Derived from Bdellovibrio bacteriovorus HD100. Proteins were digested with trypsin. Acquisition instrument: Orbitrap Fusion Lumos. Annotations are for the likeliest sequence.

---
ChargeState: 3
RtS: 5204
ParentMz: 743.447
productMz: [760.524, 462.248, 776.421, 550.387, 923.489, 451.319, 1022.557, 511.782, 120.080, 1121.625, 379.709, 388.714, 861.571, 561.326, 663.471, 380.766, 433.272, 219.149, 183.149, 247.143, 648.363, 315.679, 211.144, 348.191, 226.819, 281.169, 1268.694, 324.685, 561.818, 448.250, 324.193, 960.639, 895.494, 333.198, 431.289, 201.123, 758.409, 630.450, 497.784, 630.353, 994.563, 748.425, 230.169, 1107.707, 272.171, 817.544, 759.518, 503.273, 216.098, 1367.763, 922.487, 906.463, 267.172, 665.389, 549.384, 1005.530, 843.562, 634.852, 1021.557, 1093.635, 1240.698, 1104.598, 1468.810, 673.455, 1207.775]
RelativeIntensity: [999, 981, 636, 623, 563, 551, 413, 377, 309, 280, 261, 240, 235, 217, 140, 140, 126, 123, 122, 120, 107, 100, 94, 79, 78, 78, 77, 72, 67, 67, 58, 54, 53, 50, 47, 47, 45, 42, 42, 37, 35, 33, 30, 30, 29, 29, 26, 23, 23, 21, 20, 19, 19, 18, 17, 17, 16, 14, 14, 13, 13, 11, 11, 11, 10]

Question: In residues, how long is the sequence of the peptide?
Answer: Peptide length = 14 residues.

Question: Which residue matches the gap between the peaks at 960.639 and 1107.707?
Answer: gap=147.068; residue=phenylalanine (F); residue mass=147.068

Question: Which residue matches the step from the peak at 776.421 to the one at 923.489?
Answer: The spacing of 147.068 matches phenylalanine (F), whose residue mass is 147.068.

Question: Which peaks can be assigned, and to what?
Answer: y1 (451.32), y2 (550.39), y3 (663.47), y4 (760.52), y4++ (380.77), y5 (861.57), y5++ (431.29), y6 (960.64), y7 (1107.71), b1 (433.27), b2 (561.33), b3 (648.36), b4 (776.42), b5 (923.49), b6 (1022.56), b7 (1121.63), b8 (1268.69), b9 (1367.76), b10 (1468.81), y5-H2O (843.56), b3-H2O (630.35), b4-H2O (758.41), b5-NH3 (906.46), b6-NH3 (1005.53), b7-NH3 (1104.60), a4 (748.43), a5 (895.49), a6 (994.56), a7 (1093.64), a8 (1240.70), PI-CO internal (183.15), VT internal (201.12), PI internal (211.14), QS internal (216.10), FV-CO internal (219.15), FV internal (247.14), FVT internal (348.19), immonium F (120.08)

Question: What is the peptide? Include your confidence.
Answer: (+304.21)-QQSQFVVFVTPIVK(+304.21)
Certainty: near certain, 99%

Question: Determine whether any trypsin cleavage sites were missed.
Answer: No missed sites.

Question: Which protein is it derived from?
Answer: Putative pilus assembly transmembrane protein (PilQ, Q6MRH2), residues 478 to 491.

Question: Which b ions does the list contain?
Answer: b1, b2, b3, b4, b5, b6, b7, b8, b9 and b10.